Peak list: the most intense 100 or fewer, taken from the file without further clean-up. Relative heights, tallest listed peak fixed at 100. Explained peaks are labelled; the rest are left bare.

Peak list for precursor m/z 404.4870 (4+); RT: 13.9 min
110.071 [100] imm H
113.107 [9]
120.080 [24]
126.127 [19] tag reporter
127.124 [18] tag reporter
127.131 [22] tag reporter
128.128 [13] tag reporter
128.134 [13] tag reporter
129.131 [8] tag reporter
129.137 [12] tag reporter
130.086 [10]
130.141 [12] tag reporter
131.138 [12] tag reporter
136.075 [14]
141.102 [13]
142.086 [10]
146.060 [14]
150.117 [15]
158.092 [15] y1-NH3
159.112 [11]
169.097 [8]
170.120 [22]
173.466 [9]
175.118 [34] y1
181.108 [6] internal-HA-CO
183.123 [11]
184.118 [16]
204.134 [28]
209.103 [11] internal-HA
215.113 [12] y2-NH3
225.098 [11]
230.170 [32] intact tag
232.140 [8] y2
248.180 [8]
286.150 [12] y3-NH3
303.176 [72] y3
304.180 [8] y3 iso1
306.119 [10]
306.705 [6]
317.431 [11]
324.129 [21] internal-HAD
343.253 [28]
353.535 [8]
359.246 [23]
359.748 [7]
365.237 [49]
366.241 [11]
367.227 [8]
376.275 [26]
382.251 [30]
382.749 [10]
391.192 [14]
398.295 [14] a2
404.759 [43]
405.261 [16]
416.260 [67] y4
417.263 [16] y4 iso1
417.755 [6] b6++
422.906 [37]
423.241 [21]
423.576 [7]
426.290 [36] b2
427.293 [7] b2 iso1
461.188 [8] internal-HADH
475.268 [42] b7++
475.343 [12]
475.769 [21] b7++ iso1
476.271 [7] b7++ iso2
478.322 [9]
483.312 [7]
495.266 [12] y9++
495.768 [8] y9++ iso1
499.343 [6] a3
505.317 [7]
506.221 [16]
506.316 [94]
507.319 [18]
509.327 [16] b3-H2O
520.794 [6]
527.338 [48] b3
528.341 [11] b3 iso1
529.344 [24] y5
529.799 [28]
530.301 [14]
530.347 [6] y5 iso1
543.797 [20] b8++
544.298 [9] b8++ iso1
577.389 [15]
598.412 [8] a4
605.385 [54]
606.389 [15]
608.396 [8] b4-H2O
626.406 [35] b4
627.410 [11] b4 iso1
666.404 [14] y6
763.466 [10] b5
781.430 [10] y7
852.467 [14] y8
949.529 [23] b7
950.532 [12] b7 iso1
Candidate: (+229.16)-PVTVHADHLIAGR (prob. 0.99)
Modified residues: a TMT 6/10/11-plex tag on the N-terminus
Theoretical neutral mass: 1613.9205 Da
Precursor mass error: -1.0 ppm
Explained intensity: 53%
Backbone bonds with an ion: 11 of 12
Species: Chaetomium thermophilum
Observed mass: 1613.919 Da

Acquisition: Origin (species): Thermochaetoides thermophila. Sample details: strain: CGMCC 3.17990; material: mycelium; medium: CCM medium; time: 3 days growth; temperature: 30, 50 and 55 °C mixed in one TMT set; fraction: 12. Digested with trypsin. The spectra come from Q Exactive Plus, and fragmentation was by HCD.